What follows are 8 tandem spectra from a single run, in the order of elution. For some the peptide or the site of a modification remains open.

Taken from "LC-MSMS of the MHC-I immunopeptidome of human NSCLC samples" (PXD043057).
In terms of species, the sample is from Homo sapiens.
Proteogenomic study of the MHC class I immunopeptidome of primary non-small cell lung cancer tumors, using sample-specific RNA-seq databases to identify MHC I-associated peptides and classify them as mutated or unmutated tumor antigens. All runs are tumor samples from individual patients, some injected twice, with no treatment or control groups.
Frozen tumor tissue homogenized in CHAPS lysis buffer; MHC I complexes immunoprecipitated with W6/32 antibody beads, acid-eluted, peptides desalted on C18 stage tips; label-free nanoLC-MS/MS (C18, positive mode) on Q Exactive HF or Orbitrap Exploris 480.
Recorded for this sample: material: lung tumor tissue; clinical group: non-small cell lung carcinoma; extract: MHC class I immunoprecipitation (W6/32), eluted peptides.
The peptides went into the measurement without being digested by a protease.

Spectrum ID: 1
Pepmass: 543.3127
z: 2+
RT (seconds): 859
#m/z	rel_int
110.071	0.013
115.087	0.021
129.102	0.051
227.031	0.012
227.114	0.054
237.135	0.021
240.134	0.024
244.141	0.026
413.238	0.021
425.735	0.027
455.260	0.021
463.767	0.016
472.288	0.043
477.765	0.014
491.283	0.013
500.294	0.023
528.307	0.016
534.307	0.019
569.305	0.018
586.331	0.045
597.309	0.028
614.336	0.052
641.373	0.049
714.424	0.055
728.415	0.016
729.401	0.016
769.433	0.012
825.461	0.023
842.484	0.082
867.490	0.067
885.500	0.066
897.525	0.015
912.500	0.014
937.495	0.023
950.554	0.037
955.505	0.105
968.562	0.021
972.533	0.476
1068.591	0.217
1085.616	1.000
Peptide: SRQKNPRSL, 99%
Backbone bonds with an ion: 6 of 8 | Neutral mass: 1084.611 Da
Annotated peaks:
227.114	b2-NH3
244.141	b2
425.735	b7-NH3++
455.260	y4-NH3
472.288	y4
477.765	b8++
491.283	y8-NH3++
500.294	b4
534.307	parent-H2O++
569.305	y5-NH3
586.331	y5
597.309	b5-NH3
614.336	b5
714.424	y6
825.461	y7-NH3
842.484	y7
867.490	b7
937.495	b8-NH3
1085.616	parent

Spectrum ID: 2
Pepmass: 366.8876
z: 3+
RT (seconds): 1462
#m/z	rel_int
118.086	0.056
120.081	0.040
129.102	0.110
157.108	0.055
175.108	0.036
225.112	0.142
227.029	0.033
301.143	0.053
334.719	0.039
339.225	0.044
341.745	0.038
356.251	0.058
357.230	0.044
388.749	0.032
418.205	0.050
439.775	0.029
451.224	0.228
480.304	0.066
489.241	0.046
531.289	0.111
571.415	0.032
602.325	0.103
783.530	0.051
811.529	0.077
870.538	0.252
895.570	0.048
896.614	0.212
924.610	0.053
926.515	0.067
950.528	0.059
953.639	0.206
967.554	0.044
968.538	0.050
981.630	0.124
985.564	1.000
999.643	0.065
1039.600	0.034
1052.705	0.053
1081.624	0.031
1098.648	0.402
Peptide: RRALAGARDL, 90%
Backbone bonds with an ion: 4 of 9 | Neutral mass: 1097.641 Da
Annotated peaks:
157.108	b2++
356.251	a3
480.304	b4-NH3
531.289	y5
602.325	y6
950.528	b9-NH3
967.554	b9
1098.648	parent

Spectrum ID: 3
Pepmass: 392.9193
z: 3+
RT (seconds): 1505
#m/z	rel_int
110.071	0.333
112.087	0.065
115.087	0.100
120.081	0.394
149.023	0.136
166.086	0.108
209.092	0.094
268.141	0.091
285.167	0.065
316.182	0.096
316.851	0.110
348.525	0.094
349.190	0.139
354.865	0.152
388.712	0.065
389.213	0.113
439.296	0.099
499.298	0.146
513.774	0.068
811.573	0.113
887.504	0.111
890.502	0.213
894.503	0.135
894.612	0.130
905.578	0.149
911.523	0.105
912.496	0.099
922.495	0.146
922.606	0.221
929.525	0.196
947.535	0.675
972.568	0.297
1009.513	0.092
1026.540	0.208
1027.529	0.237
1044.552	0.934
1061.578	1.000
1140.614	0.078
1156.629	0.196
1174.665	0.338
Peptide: RRRVLLQHV, 60% or none of these, 40%
Neutral mass: 1175.736 Da
Annotated peaks:
110.071	immonium H
112.087	immonium R-NH3
894.612	a7
905.578	b7-NH3
922.606	b7

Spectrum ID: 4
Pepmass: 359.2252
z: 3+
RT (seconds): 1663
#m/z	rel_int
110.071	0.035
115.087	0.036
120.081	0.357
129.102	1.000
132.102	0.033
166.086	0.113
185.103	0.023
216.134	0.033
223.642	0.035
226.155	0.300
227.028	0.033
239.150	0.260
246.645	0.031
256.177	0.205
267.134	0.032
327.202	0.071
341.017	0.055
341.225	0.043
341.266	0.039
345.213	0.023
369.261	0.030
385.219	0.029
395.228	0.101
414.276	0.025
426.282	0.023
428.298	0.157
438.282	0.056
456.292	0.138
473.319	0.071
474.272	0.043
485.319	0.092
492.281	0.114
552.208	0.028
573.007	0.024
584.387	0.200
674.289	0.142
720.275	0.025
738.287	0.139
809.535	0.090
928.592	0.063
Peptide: VRISKPKTF, 99%
Backbone bonds with an ion: 7 of 8 | Neutral mass: 1074.654 Da
Annotated peaks:
120.081	b2-NH3++
166.086	y1
216.134	int(SK)
226.155	int(KP)
239.150	b2-NH3
246.645	y4++
256.177	b2
267.134	y2
327.202	int(PKT)
341.225	b6++
341.266	a3
369.261	b3
395.228	y3
428.298	a4
438.282	b4-H2O
456.292	b4
474.272	y4-H2O
485.319	int(RISK)
492.281	y4
584.387	b5
809.535	b7

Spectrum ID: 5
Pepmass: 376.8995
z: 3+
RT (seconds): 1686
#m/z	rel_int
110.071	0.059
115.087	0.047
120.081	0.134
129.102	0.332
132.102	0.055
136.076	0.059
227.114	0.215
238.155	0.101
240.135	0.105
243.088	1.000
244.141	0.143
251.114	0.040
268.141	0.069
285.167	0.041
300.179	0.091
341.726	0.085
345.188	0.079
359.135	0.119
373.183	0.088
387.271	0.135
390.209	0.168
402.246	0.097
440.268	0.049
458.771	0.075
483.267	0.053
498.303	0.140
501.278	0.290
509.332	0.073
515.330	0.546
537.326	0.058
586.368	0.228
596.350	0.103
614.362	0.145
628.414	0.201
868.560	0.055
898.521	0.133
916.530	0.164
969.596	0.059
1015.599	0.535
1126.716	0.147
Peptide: SREKLQRVL, 99%
Backbone bonds with an ion: 7 of 8 | Neutral mass: 1127.677 Da
Annotated peaks:
132.102	y1
227.114	b2-NH3
244.141	b2
345.188	a3
373.183	b3
387.271	y3
483.267	b4-H2O
498.303	y4-NH3
501.278	b4
515.330	y4
586.368	a5
596.350	b5-H2O
614.362	b5
628.414	y5
898.521	b7

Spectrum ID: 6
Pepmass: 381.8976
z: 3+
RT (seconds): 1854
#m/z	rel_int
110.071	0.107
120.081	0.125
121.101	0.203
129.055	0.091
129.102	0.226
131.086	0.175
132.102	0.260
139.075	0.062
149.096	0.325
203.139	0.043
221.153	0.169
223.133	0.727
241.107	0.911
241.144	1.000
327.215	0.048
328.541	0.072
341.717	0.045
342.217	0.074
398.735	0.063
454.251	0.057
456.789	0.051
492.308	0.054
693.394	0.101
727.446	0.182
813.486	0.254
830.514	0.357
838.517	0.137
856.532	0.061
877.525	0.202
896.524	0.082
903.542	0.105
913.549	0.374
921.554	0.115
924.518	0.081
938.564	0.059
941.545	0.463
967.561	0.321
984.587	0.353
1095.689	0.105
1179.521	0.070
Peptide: KRMRLQQAL, 90%
Backbone bonds with an ion: 3 of 8 | Neutral mass: 1142.671 Da
Annotated peaks:
132.102	y1
203.139	y2
398.735	b6-NH3++
813.486	b6
913.549	a7
924.518	b7-NH3
941.545	b7

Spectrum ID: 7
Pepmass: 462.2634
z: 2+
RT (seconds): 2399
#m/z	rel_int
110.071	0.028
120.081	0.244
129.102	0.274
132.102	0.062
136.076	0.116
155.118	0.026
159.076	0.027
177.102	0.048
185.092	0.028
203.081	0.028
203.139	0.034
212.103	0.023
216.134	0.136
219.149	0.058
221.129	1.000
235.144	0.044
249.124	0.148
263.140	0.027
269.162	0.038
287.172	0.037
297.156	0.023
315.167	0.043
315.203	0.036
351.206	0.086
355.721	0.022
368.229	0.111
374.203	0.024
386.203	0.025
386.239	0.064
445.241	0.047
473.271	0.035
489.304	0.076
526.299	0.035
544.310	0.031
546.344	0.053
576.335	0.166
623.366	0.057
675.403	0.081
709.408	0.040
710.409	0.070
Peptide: TFVSKASAL, 99%
Backbone bonds with an ion: 5 of 8 | Neutral mass: 922.512 Da
Annotated peaks:
120.081	immonium F
132.102	y1
159.076	int(AS)
203.139	y2
216.134	int(SK)
221.129	a2
249.124	b2
269.162	int(SKA-H2O)
287.172	int(SKA)
315.203	int(VSK)
374.203	int(SKAS)
386.239	int(VSKA)
489.304	y5
576.335	y6
675.403	y7

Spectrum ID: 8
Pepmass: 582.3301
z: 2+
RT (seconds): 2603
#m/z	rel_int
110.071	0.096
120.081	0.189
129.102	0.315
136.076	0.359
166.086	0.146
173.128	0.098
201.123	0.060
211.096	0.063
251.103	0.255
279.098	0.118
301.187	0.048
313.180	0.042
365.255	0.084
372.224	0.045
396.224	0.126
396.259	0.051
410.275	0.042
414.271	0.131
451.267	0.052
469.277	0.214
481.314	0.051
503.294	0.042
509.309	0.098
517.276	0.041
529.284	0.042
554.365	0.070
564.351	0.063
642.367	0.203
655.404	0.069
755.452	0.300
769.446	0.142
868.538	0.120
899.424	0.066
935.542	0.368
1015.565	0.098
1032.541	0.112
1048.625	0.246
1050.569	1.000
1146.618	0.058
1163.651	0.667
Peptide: DYIIRTNRL, 98%
Backbone bonds with an ion: 4 of 8 | Neutral mass: 1162.646 Da
Annotated peaks:
136.076	immonium Y
251.103	a2
279.098	b2
503.294	y4
642.367	y5-NH3
755.452	y6-NH3
868.538	y7-NH3
1032.541	b8
1048.625	y8
1163.651	parent